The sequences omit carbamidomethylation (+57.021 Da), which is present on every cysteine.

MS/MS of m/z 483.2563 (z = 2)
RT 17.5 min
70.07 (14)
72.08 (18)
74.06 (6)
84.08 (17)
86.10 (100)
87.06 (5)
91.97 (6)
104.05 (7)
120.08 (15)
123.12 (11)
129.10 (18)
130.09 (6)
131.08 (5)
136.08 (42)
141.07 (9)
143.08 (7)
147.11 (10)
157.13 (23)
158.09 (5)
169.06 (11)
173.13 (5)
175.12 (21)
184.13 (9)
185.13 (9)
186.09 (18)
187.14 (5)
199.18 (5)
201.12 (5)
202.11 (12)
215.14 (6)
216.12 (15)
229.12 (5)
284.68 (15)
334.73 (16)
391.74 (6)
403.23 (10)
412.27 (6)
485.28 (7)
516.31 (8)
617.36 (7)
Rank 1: ANYTLLDR (prob. 99%)
Modifications: none; Molecular formula: C42H68N12O14; Explained intensity: 48%; Precursor neutral mass: 964.498 Da; Stretches of unproven order: A1-N2, L6-D7
Assignments:
86.10 immonium L/I
136.08 immonium Y
175.12 y1
186.09 b2
169.06 b2-NH3
403.23 y3
516.31 y4
617.36 y5
215.14 TL internal
74.06 immonium T
187.14 TL-CO internal
229.12 LD internal
158.09 a2
87.06 immonium N
201.12 LD-CO internal

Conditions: The proteins had been digested by trypsin. Acquisition details: instrument Q Exactive, fragmentation HCD.